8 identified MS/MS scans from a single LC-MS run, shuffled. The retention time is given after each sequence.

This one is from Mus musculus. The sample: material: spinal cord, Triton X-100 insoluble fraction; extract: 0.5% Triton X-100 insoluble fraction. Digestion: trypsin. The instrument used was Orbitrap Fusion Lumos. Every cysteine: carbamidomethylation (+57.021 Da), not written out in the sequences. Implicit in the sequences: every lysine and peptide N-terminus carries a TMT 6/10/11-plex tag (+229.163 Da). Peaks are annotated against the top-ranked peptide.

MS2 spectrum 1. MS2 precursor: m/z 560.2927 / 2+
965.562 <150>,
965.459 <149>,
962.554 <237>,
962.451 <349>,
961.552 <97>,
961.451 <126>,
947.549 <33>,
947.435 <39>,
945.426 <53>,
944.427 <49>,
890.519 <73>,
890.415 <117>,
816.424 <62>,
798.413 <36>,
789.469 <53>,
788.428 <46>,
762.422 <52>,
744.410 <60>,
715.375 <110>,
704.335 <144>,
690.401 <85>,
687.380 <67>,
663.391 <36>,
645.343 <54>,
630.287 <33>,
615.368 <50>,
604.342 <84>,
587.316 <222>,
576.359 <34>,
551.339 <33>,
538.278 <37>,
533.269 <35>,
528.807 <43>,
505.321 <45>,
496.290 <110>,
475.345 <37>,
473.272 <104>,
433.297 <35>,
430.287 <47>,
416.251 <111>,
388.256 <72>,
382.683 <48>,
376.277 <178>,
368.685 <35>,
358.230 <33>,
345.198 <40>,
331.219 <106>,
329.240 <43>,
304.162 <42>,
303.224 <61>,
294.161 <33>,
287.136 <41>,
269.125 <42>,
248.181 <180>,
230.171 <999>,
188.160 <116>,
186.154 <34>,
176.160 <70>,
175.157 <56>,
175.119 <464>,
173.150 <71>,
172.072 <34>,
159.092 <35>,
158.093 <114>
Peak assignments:
* 175.119 = y(1) +R
* 304.162 = y(2) +E
* 533.269 = y(4) +QT
* 704.335 = y(6) +GN
* 416.251 = b(1) +W
* 473.272 = b(2) +G
* 587.316 = b(3) +N
* 715.375 = b(4) +Q
* 816.424 = b(5) +T
* 158.093 = y(1)-NH3
* 287.136 = y(2)-NH3
* 630.287 = y(5)-NH3
* 798.413 = b(5)-H2O
* 388.256 = a(1)
* 687.380 = a(4)
* 788.428 = a(5)
* 159.092 = W immonium
* 230.171 = tag ion
First choice: WGNQTER (0.99)
Recorded at 31.4 min

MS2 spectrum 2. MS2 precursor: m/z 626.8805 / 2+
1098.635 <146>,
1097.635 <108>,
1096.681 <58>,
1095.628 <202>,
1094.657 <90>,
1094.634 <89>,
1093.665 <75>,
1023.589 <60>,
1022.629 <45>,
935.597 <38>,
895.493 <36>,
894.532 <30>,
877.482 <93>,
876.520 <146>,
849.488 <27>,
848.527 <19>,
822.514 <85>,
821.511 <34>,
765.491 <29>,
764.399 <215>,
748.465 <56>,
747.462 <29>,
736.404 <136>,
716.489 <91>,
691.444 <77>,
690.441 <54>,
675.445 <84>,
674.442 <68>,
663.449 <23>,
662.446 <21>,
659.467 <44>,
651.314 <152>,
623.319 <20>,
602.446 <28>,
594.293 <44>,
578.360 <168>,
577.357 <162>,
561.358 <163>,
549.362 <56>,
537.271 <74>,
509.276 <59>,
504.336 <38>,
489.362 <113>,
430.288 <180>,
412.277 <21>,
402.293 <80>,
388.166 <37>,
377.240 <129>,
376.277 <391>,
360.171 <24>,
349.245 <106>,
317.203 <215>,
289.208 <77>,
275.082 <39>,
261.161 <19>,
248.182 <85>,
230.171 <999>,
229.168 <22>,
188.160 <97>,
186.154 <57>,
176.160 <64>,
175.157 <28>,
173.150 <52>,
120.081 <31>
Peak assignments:
* 376.277 = y(1) +K
* 489.362 = y(2) +I
* 602.446 = y(3) +L
* 659.467 = y(4) +G
* 716.489 = y(5) +G
* 876.520 = y(6) +C
* 377.240 = b(1) +F
* 537.271 = b(2) +C
* 594.293 = b(3) +G
* 651.314 = b(4) +G
* 764.399 = b(5) +L
* 877.482 = b(6) +I
* 349.245 = a(1)
* 509.276 = a(2)
* 623.319 = a(4)
* 736.404 = a(5)
* 849.488 = a(6)
* 275.082 = internal CGG
* 388.166 = internal CGGL
* 120.081 = F immonium
* 230.171 = tag ion
First choice: FCGGLIK (0.99)
Recorded at 80.2 min

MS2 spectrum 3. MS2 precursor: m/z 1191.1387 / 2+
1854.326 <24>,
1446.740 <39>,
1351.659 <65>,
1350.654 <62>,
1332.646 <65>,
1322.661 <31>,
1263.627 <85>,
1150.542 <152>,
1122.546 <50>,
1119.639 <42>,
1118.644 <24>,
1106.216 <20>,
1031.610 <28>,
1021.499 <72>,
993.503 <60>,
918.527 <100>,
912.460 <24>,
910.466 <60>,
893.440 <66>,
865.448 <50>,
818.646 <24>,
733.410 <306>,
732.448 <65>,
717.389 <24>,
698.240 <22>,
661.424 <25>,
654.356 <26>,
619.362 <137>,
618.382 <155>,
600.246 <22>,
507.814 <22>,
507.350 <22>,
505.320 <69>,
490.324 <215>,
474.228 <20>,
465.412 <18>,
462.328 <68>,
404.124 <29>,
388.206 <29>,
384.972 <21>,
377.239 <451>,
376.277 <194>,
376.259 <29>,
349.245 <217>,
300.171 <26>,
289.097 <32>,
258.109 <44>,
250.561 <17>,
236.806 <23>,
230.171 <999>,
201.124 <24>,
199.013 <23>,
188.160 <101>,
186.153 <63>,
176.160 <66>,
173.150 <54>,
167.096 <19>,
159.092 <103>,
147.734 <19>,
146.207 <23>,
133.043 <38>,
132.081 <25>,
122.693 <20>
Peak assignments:
* 376.277 = y(1) +K
* 505.320 = y(2) +E
* 619.362 = y(3) +N
* 732.448 = y(4) +I
* 918.527 = y(5) +W
* 1031.610 = y(6) +L
* 1118.644 = y(7) +S
* 377.239 = b(1) +F
* 490.324 = b(2) +L
* 618.382 = b(3) +Q
* 733.410 = b(4) +D
* 893.440 = b(5) +C
* 1021.499 = b(6) +Q
* 1150.542 = b(7) +E
* 1263.627 = b(8) +L
* 1350.654 = b(9) +S
* 1332.646 = b(9)-H2O
* 349.245 = a(1)
* 462.328 = a(2)
* 865.448 = a(5)
* 993.503 = a(6)
* 1122.546 = a(7)
* 1322.661 = a(9)
* 201.124 = internal LS
* 258.109 = internal QE
* 289.097 = internal CQ
* 300.171 = internal LW
* 404.124 = internal QDC
* 133.043 = C(cam) immonium
* 159.092 = W immonium
* 230.171 = tag ion
* 1351.659 = b(9) M+1
First choice: FLQDCQELSLWINEK (0.99)
Recorded at 125.3 min

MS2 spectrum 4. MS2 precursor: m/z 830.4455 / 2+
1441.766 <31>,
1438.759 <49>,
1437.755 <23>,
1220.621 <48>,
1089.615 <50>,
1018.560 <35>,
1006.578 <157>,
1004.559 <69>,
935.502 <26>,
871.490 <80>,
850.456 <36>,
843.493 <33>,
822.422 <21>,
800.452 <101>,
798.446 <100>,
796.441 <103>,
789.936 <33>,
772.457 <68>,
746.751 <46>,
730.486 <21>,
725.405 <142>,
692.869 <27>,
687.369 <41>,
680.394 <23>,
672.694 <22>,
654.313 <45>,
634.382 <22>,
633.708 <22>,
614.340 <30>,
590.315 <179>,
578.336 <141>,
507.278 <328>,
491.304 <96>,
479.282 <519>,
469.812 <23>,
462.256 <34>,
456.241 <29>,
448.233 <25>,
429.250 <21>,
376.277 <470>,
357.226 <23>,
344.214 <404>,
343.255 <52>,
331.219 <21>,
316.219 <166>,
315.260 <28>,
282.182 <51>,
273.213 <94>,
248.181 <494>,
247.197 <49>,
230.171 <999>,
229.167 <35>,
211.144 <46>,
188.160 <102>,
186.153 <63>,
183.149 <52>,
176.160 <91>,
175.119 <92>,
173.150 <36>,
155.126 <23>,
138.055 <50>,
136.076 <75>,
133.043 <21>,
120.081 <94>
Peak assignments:
* 376.277 = y(1) +K
* 491.304 = y(2) +D
* 578.336 = y(3) +S
* 725.405 = y(4) +F
* 796.441 = y(5) +A
* 1006.578 = y(7) +PL
* 344.214 = b(1) +N
* 507.278 = b(2) +Y
* 654.313 = b(3) +M(ox)
* 1089.615 = y(8)-CH4SO
* 590.315 = b(3)-CH4SO
* 687.369 = b(4)-CH4SO
* 800.452 = b(5)-CH4SO
* 871.490 = b(6)-CH4SO
* 1018.560 = b(7)-CH4SO
* 1220.621 = b(9)-CH4SO
* 316.219 = a(1)
* 479.282 = a(2)
* 798.446 = precursor-CH4SO²⁺
* 183.149 = internal PL-CO
* 211.144 = internal PL
* 282.182 = internal PLA
* 429.250 = internal PLAF
* 120.081 = F immonium
* 136.076 = Y immonium
* 230.171 = tag ion
First choice: NYM(ox)PLAFSDK (0.99)
Recorded at 89.8 min

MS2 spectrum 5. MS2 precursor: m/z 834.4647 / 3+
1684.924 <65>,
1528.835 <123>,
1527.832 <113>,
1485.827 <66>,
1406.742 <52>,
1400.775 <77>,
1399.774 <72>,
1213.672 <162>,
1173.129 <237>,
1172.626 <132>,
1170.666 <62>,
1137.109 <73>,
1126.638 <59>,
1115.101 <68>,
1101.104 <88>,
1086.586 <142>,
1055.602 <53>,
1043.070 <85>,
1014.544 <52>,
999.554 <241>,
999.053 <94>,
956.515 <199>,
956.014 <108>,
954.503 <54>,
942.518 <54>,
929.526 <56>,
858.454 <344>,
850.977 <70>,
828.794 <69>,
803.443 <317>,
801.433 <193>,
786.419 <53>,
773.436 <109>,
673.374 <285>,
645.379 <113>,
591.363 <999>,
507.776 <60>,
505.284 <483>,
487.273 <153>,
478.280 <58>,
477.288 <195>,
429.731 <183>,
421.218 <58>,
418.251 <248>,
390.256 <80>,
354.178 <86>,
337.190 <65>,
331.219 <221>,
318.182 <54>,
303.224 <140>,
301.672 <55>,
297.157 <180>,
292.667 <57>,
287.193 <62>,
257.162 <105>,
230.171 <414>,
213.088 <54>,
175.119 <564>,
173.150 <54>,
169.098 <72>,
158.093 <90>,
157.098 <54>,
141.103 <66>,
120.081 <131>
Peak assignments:
* 175.119 = y(1) +R
* 478.280 = y(4) +GFV
* 591.363 = y(5) +L
* 803.443 = y(7) +PD
* 850.977 = y(17)²⁺
* 999.053 = y(20)²⁺ +PAQ
* 331.219 = b(1) +T
* 418.251 = b(2) +S
* 505.284 = b(3) +S
* 673.374 = b(5) +PA
* 801.433 = b(6) +Q
* 858.454 = b(7) +G
* 1014.544 = b(9) +VG
* 956.014 = b(18)²⁺
* 158.093 = y(1)-NH3
* 257.162 = y(2)-NH3
* 786.419 = y(7)-NH3
* 942.518 = y(8)-NH3
* 1055.602 = y(9)-NH3
* 1126.638 = y(10)-NH3
* 1213.672 = y(11)-NH3
* 1399.774 = y(13)-NH3
* 1527.832 = y(15)-NH3
* 487.273 = b(3)-H2O
* 303.224 = a(1)
* 390.256 = a(2)
* 477.288 = a(3)
* 645.379 = a(5)
* 773.436 = a(6)
* 828.794 = precursor-NH3³⁺
* 141.103 = internal PA-CO
* 157.098 = internal GV
* 169.098 = internal PA
* 213.088 = internal PD
* 297.157 = internal PAQ
* 318.182 = internal LGF
* 354.178 = internal PAQG
* 120.081 = F immonium
* 230.171 = tag ion
* 956.515 = b(18)²⁺ M+1
* 1400.775 = y(13)-NH3 M+1
* 1528.835 = y(15)-NH3 M+1
First choice: TSSPAQGVGASVSALRPDLGFVR (0.99)
Recorded at 91.0 min

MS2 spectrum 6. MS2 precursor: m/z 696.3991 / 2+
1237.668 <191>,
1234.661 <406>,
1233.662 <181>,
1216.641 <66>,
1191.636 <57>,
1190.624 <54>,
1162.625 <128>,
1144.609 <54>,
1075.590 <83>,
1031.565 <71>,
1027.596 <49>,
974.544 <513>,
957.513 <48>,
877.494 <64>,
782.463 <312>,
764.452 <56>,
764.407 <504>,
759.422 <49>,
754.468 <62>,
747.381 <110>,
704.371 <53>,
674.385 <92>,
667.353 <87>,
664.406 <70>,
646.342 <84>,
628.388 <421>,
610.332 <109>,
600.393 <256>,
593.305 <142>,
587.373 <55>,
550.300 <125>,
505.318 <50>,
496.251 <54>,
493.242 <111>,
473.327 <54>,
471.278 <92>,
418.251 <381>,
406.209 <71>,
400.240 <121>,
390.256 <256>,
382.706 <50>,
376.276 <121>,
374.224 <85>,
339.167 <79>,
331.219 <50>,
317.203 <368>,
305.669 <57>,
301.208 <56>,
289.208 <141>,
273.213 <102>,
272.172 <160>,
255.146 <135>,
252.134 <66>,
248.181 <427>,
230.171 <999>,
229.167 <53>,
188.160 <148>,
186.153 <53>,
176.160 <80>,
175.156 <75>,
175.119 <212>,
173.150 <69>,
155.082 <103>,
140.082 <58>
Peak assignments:
* 175.119 = y(1) +R
* 272.172 = y(2) +P
* 610.332 = y(6)
* 305.669 = y(6)²⁺
* 667.353 = y(7) +G
* 764.407 = y(8) +P
* 382.706 = y(8)²⁺
* 877.494 = y(9) +L
* 974.544 = y(10) +P
* 1075.590 = y(11) +T
* 317.203 = b(1) +S
* 418.251 = b(2) +T
* 628.388 = b(4) +PL
* 782.463 = b(6) +PG
* 255.146 = y(2)-NH3
* 496.251 = y(5)-NH3
* 593.305 = y(6)-NH3
* 747.381 = y(8)-NH3
* 957.513 = y(10)-NH3
* 400.240 = b(2)-H2O
* 764.452 = b(6)-H2O
* 289.208 = a(1)
* 390.256 = a(2)
* 600.393 = a(4)
* 754.468 = a(6)
* 155.082 = internal PG
* 252.134 = internal PGP
* 339.167 = internal PPGS
* 406.209 = internal PGPPG
* 493.242 = internal PGPPGS
* 230.171 = tag ion
First choice: STPLPGPPGSPR (0.99)
Recorded at 61.9 min

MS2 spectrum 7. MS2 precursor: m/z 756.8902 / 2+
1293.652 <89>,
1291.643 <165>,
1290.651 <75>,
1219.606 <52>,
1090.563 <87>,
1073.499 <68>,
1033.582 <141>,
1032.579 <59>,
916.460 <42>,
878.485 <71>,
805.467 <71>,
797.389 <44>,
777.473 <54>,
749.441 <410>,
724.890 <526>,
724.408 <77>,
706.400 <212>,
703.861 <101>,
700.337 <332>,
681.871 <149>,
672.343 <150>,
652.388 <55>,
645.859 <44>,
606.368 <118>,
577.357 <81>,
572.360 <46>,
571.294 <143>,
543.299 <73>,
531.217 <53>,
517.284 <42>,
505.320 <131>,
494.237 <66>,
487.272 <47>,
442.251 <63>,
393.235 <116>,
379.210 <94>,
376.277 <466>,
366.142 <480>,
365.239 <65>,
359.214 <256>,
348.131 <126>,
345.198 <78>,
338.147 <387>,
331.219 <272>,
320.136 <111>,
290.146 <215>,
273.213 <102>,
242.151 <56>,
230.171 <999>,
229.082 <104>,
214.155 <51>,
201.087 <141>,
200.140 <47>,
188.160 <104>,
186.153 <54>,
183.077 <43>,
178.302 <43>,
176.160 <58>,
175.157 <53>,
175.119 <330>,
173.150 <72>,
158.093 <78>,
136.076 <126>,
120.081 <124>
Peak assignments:
* 376.277 = y(1) +K
* 505.320 = y(2) +E
* 652.388 = y(3) +F
* 749.441 = y(4) +P
* 878.485 = y(5) +E
* 359.214 = b(1) +E
* 1090.563 = y(7)-CH4SO
* 442.251 = b(2)-CH4SO
* 571.294 = b(3)-CH4SO
* 700.337 = b(4)-CH4SO
* 797.389 = b(5)-CH4SO
* 1073.499 = b(7)-CH4SO
* 331.219 = a(1)
* 724.890 = precursor-CH4SO²⁺
* 120.081 = F immonium
* 230.171 = tag ion
First choice: EM(ox)EEPFEK (0.99)
Recorded at 73.2 min

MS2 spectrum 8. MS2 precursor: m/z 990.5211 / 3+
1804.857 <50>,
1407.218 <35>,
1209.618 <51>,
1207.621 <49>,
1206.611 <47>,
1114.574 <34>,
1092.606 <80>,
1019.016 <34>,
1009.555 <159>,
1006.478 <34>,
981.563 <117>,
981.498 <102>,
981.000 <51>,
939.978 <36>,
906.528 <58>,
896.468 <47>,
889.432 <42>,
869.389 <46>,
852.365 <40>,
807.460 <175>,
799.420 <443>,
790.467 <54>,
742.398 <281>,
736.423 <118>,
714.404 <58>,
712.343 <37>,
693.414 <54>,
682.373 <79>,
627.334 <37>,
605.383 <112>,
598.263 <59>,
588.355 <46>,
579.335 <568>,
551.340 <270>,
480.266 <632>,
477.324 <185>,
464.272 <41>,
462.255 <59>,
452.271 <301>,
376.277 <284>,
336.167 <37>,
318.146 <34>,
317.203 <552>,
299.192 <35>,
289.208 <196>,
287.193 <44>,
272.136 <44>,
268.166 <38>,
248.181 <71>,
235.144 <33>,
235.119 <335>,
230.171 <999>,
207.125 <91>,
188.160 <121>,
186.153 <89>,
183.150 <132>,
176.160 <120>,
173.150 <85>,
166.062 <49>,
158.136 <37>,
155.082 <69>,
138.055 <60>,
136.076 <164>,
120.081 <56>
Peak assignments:
* 376.277 = y(1) +K
* 477.324 = y(2) +T
* 605.383 = y(3) +Q
* 736.423 = y(4) +M
* 807.460 = y(5) +A
* 906.528 = y(6) +V
* 1092.606 = y(7) +W
* 682.373 = y(9)²⁺ +RD
* 981.000 = y(14)²⁺
* 1114.574 = y(17)²⁺ +GPI
* 317.203 = b(1) +S
* 480.266 = b(2) +Y
* 579.335 = b(3) +V
* 742.398 = b(4) +Y
* 799.420 = b(5) +G
* 896.468 = b(6) +P
* 1009.555 = b(7) +I
* 588.355 = y(3)-NH3
* 462.255 = b(2)-H2O
* 289.208 = a(1)
* 452.271 = a(2)
* 551.340 = a(3)
* 714.404 = a(4)
* 981.563 = a(7)
* 155.082 = internal GP
* 207.125 = internal PH-CO
* 235.119 = internal PH
* 268.166 = internal GPI
* 272.136 = internal DR
* 318.146 = internal YGP
* 336.167 = internal PHT
* 598.263 = internal PHTFD
* 120.081 = F immonium
* 136.076 = Y immonium
* 230.171 = tag ion
* 981.498 = y(14)²⁺ M+1
First choice: SYVYGPIPHTFDRDWVAMQTK (0.99)
Recorded at 98.5 min